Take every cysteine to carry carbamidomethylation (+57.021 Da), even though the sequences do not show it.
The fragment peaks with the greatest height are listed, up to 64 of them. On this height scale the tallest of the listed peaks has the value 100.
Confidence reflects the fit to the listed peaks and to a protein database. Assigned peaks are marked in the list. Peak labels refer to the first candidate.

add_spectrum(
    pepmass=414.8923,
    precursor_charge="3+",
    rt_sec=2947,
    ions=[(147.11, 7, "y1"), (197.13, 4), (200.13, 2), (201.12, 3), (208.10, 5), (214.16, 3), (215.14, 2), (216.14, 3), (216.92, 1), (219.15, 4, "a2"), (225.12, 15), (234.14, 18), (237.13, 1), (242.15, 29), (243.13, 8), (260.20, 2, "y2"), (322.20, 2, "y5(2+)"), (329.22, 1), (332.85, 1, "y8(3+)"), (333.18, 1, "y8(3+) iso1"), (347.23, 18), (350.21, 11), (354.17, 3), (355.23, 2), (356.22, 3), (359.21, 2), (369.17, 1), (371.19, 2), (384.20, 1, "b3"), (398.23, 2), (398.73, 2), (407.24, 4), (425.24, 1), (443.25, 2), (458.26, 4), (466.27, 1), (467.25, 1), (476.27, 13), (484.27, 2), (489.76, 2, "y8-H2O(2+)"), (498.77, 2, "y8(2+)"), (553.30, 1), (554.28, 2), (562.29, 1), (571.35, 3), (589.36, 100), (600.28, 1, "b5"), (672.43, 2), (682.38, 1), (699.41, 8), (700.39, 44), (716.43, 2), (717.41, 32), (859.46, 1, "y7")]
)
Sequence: FVHTDVHFLK
Estimated probability: 90%
Calculated monoisotopic mass: 1241.6557 Da
Matched intensity: 6%
Bonds covered: 5 of 9
Observed mass: 1241.655 Da
Order taken from the database: F1-V2, T4-D5, V6-F8

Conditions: Species sampled: Bos taurus. Experimental condition: material: testes parenchyma. Digestion protease: trypsin. Measured on Q Exactive (HCD).